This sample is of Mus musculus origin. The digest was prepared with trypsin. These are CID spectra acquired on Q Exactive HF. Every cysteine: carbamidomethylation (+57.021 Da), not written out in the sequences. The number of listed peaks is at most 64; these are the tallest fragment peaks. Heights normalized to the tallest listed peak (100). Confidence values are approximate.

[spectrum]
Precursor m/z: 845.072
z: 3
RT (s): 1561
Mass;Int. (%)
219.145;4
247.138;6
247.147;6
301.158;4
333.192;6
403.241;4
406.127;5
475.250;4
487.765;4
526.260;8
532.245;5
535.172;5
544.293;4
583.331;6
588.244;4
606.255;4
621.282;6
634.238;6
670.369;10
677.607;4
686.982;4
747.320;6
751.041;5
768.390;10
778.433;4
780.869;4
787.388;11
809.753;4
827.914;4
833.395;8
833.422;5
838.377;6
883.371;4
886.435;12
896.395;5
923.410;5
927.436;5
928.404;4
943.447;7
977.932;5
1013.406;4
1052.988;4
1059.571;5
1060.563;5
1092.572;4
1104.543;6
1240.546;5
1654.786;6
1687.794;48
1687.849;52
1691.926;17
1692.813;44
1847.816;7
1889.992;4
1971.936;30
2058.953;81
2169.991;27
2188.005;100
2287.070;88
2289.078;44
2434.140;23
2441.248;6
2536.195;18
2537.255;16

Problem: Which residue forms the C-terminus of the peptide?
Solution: Lysine, K.

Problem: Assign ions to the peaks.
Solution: 333.19: y2; 583.33: y4; 670.37: y5; 886.44: y7; 1104.54: y9; 1654.79: y14; 827.91: y14^2; 1971.94: y17; 2058.95: y18; 2188.01: y19; 2287.07: y20; 2434.14: y21; 247.15: b2; 475.25: b4; 977.93: y17-17^2; 2169.99: y19-18; 923.41: b17-18^2

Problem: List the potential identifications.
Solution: VFVESSETVDHQAAFTDSHLWK (very strong, 99%)

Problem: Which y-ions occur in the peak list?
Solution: y2, y4, y5, y7, y9, y14, y17, y18, y19, y20 and y21.

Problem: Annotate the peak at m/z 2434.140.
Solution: m/z 2434.140 is labelled y21, which refers to the last 21 residues (FVESSETVDHQAAFTDSHLWK), charge 1+.

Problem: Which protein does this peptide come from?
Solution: Ubiquitin carboxyl-terminal hydrolase 47 (Usp47, Q8BY87), residues 792 to 813.

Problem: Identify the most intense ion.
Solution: The ion at m/z 2188.005 is y19, corresponding to the last 19 residues (ESSETVDHQAAFTDSHLWK), charge 1+.